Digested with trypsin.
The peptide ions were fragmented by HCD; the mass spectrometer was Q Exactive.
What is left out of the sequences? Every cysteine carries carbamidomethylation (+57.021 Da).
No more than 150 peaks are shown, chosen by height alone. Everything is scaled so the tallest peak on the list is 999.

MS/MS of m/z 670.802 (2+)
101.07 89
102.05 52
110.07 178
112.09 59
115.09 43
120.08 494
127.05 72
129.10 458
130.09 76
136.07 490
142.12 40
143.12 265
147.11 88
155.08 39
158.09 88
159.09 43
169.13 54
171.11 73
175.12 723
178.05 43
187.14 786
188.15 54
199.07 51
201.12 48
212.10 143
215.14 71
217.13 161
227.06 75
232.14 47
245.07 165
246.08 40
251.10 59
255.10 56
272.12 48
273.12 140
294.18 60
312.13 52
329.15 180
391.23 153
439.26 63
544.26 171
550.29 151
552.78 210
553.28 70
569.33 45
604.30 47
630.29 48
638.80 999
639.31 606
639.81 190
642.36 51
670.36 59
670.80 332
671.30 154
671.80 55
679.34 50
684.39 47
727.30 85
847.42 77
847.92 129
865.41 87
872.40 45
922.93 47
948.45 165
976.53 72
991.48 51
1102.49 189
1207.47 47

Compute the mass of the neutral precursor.
Computed: 1339.589 Da. Method: (m/z − 1.00728) × 2.

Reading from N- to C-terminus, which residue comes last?
R = arginine.

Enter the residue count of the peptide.
10 residues.

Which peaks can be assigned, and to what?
[(102.05, "immonium E"), (112.09, "immonium R-NH3"), (120.08, "immonium F"), (158.09, "y(1)-NH3"), (159.09, "immonium W"), (175.12, "y(1)"), (273.12, "y(2)-NH3"), (312.13, "b(3)-NH3"), (329.15, "b(3)"), (550.29, "y(4)"), (638.80, "parent-CH4SO 2+"), (639.31, "parent-CH4SO 2+ iso1"), (639.81, "parent-CH4SO 2+ iso2"), (670.80, "parent 2+"), (671.30, "parent 2+ iso1"), (671.80, "parent 2+ iso2"), (679.34, "y(5)"), (865.41, "y(6)"), (948.45, "y(7)-CH4SO"), (1102.49, "b(9)-CH4SO")]

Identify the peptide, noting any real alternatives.
GDRM[Oxidation]WEFLDR
Match probability: 99%

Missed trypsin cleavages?
1, located after R3.